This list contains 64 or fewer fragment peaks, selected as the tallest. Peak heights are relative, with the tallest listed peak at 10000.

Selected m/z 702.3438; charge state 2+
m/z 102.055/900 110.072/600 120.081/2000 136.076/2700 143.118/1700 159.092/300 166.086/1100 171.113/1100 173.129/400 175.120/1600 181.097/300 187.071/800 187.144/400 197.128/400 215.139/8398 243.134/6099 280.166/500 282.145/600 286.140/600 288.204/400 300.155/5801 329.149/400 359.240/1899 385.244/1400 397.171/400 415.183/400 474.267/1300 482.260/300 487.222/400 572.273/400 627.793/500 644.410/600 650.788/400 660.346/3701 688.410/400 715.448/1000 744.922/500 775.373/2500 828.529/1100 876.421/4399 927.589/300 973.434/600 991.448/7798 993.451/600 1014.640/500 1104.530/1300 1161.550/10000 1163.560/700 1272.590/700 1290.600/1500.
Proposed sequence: LEGLDTDWDALR (confidence 0.99)
Mods: none | Formula: C61H94N16O22 | Calculated mass: 1402.6729 Da | Cleavages seen: 11 of 11 | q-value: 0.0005 | Source protein: Spectrin beta chain, erythrocytic (Sptb, P15508) | Protein positions: 1135-1146 | Stretches of unproven order: none
Labelled peaks: 102.055 E immonium; 143.118 internal GL-CO; 159.092 W immonium; 171.113 internal GL; 175.120 y1; 187.071 internal EG; 215.139 a2; 243.134 b2; 282.145 b3-H2O; 286.140 internal GLD; 288.204 y2; 300.155 b3; 359.240 y3; 415.183 internal EGLD; 474.267 y4; 487.222 y8-H2O^2+; 572.273 y10-H2O^2+; 660.346 y5; 775.373 y6; 876.421 y7; 973.434 y8-H2O; 991.448 y8; 1104.530 y9; 1161.550 y10; 1272.590 y11-H2O; 1290.600 y11

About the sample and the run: The sample originates from Mus musculus. Recorded for this sample: material: brain. Enzyme used for proteolysis: trypsin. The instrument was Q Exactive.